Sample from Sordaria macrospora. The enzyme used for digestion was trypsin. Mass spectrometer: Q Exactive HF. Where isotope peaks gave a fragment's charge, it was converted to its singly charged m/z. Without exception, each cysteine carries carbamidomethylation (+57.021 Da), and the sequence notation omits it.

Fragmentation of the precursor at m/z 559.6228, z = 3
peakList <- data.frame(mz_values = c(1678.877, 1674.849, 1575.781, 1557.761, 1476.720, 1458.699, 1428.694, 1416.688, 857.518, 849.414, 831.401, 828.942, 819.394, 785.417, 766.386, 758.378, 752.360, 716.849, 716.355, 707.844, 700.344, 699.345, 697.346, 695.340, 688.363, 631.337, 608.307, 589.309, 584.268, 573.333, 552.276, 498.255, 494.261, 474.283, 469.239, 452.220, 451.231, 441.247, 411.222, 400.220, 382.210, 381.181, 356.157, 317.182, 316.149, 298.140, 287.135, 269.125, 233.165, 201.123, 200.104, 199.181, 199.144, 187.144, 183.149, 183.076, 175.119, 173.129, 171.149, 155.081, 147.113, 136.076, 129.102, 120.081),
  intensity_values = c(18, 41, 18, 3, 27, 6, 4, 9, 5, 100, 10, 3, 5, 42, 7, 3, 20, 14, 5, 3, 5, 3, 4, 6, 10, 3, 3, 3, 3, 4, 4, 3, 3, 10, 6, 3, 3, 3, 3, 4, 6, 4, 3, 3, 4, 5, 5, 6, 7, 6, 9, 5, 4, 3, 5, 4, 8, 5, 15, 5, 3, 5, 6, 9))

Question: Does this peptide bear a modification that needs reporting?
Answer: Affirmative: oxidation on M14.

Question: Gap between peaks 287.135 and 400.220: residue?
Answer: The separation is 113.085, consistent with leucine or isoleucine (L/I) at residue mass 113.084.

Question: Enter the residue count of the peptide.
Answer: Length: 16 residues.

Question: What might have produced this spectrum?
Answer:
1. AQSIIDSLPGSNLM[Oxidation]SK (99%)

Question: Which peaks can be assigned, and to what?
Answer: y1 147.113; y3 381.181; y4 494.261; y5 608.307; y6 695.340; y7 752.360; y8 849.414; b2 200.104; b3 287.135; b4 400.220; y1-H2O 129.102; y3-CH4SO 317.182; y6-CH4SO 631.337; y7-CH4SO 688.363; y8-CH4SO 785.417; y8-H2O 831.401; b2-NH3 183.076; b3-H2O 269.125; b4-H2O 382.210; b7-H2O 697.346; int IDS-H2O 298.140; int IDS 316.149; int PGSN 356.157; int PGSNL 469.239